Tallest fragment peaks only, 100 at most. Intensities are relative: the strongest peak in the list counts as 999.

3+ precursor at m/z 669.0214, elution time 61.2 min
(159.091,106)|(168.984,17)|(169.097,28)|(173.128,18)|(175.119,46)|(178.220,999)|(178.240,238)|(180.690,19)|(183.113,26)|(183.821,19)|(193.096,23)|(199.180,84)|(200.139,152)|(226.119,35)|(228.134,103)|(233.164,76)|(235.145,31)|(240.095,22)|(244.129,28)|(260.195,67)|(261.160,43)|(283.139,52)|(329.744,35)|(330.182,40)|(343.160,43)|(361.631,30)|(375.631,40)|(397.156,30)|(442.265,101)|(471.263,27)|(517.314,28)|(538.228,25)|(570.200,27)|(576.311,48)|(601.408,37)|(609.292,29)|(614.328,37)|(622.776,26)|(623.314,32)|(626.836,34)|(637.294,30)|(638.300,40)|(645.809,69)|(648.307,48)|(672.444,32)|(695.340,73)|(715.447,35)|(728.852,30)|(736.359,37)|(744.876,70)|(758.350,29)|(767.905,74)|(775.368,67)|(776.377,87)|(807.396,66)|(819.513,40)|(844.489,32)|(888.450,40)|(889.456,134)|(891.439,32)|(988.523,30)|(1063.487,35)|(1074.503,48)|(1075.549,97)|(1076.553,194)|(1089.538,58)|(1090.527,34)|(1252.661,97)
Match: NLDKPANPSSHEVVAWIK
P(correct): 99%
Other contenders: none in contention
Modifications: none
Molecular formula: C90H141N25O27
Monoisotopic mass: 2004.0429 Da
Intensity explained: 28%
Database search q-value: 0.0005
Neutral mass: 2004.042 Da
Termini: one end was not made by the enzyme
Order not fixed by the main ion series: N1-L2, P5-N7, P8-H11, A15-W16, I17-K18
Identified fragments: 200.14 = a2; 889.46 = y16++; 159.09 = Imm-W; 228.13 = b2; 1252.66 = y11; 767.91 = y14++; 695.34 = b13++; 744.88 = b14++; 645.81 = b12++; 260.20 = y2; 283.14 = internal-PAN; 343.16 = b3; 736.36 = b7-NH3; 715.45 = y6; 626.84 = y11++; 844.49 = y7; 637.29 = b12-NH3++; 517.31 = y4; 471.26 = b4

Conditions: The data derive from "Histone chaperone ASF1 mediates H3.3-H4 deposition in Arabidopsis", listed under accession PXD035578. The specimen is from Arabidopsis thaliana. Experimental condition: strain: Col-0; method: IP-MS, 140 min gradient, Orbitrap. The digest was prepared with trypsin. Peptide fragmentation: HCD.